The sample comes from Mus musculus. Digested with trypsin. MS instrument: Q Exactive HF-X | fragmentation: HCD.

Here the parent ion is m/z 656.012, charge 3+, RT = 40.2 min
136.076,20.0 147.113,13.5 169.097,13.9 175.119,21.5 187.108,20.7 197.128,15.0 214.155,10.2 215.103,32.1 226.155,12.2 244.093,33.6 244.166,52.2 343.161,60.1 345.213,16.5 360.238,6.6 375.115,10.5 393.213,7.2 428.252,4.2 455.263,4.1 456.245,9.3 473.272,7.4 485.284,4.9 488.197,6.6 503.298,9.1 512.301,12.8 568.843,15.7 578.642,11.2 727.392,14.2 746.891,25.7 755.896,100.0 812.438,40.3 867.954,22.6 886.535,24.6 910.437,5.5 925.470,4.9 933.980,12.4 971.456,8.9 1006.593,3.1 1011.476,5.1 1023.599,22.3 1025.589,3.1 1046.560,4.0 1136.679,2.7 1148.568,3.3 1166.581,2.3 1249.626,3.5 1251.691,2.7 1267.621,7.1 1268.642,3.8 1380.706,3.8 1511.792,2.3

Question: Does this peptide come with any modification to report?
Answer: None.

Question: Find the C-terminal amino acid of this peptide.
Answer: K = lysine.

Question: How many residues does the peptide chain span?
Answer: The peptide has 18 residues.

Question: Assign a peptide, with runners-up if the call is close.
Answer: {"VDQLGSDDIHTALKQTPK": "99%"}

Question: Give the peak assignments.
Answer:
147.11  y1+
187.11  a2+
215.10  b2+
226.16  y2-H2O+
244.09  internal DQ
244.17  y2+
343.16  b3+
345.21  y3+
375.12  internal GSDD
428.25  a4+
455.26  y4-H2O+
456.25  b4+
473.27  y4+
503.30  y9-H2O++
512.30  y9++
568.84  y10++
727.39  y13++
746.89  y14-H2O++
755.90  y14++
812.44  y15++
867.95  y16-NH3++
886.54  y8+
925.47  y17-NH3++
933.98  y17++
1023.60  y9+
1136.68  y10+

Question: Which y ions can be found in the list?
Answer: y1, y2, y3, y4, y8, y9, y10, y13, y14, y15 and y17.

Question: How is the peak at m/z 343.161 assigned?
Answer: The ion b3+ gives the peak at m/z 343.161; it corresponds to the first 3 residues (VDQ), charge 1+.

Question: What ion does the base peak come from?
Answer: Ion y14++ is the peak at m/z 755.896: the last 14 residues (GSDDIHTALKQTPK), charge 2+.